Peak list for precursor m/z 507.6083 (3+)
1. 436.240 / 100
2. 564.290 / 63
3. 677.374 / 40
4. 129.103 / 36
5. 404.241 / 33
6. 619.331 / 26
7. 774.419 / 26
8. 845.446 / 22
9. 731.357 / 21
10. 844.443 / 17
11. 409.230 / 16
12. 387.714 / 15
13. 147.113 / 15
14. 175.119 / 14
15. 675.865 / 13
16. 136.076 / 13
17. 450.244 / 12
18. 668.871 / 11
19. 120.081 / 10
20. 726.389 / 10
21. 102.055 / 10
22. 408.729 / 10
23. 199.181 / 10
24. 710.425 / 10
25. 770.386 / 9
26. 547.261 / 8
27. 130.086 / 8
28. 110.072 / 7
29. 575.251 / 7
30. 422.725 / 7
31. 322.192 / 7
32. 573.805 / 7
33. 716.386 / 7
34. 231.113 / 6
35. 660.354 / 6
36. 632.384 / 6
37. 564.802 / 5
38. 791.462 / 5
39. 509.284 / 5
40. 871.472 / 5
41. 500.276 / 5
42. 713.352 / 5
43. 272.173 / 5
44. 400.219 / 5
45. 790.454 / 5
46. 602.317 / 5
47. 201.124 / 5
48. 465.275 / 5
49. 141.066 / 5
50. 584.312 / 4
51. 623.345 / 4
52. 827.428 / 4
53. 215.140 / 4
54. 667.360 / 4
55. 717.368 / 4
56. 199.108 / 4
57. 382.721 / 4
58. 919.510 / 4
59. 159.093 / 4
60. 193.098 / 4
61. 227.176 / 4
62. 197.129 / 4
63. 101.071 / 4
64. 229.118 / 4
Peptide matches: {"KKESEEIINQFR": "secure, 99%"}
Modified residues: none
Elemental formula: C66H109N19O22
Precursor mass error: +2.4 ppm
Protein match: Probable tRNA pseudouridine synthase D (truD, A0A8T4CK36)
Taxon: Methanococcus maripaludis
Neutral mass: 1519.803 Da
Assigned peaks: 175.119: y1 +R, 322.192: y2 +F, 450.244: y3 +Q, 564.290: y4 +N, 677.374: y5 +I, 790.454: y6 +I, 919.510: y7 +E, 129.103: b2²⁺ +KK, 602.317: b5 +ESE, 731.357: b6 +E, 844.443: b7 +I, 422.725: b7²⁺, 547.261: y4-NH3, 660.354: y5-NH3, 713.352: b6-H2O, 101.071: imm. Q, 102.055: imm. E, 120.081: imm. F

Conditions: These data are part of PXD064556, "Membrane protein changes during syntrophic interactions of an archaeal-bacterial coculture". Organisms in this study: Nitratidesulfovibrio vulgaris str. Hildenborough and Methanococcus maripaludis S2. Conditions of this sample: treatment: monoculture; material: whole cells; medium: CCMA medium, anaerobic, 37 °C; time: stationary phase. Cleavage enzyme: trypsin. Instrument = Orbitrap Exploris 480; fragmentation = HCD.